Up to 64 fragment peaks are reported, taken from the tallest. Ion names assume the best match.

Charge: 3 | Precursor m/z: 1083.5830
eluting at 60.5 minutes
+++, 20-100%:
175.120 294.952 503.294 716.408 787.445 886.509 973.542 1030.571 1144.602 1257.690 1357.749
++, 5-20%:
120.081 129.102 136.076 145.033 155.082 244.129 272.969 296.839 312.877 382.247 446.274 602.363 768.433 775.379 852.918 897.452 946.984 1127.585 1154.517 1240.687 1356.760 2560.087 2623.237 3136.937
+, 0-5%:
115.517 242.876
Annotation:
y1 +R: 175.120
y4 +GTL: 446.274
y5 +G: 503.294
y6 +V: 602.363
y7 +N: 716.408
y8 +A: 787.445
y9 +V: 886.509
y10 +S: 973.542
y11 +G: 1030.571
y12 +N: 1144.602
y13 +I: 1257.690
y14 +V: 1356.760
b17²⁺: 897.452
b18²⁺ +V: 946.984
y12-NH3: 1127.585
b16-H2O²⁺: 852.918
internal-TAA: 244.129
imm. F: 120.081
Proposed sequence: (+43.01)-GELC(+57.02)LSMASFLKGITAAVVINGSVANVGGTLR, 85%; alternatively GELC(+57.02)LSMASFLK(+43.01)GITAAVVINGSVANVGGTLR, 5%
The peaks do not settle the modification site.
PTMs: carbamylation on the N-terminus and carbamidomethylation on C4 | Elemental formula: C140H238N40O44S2 | Theoretical neutral mass: 3247.7057 Da | Precursor error: +6.6 ppm | Matched intensity: 76% | Bonds covered: 13 of 31 | Protein's organism: Homo sapiens | Precursor neutral mass: 3247.727 Da

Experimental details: Material from Homo sapiens was analysed. The fragments were produced by HCD.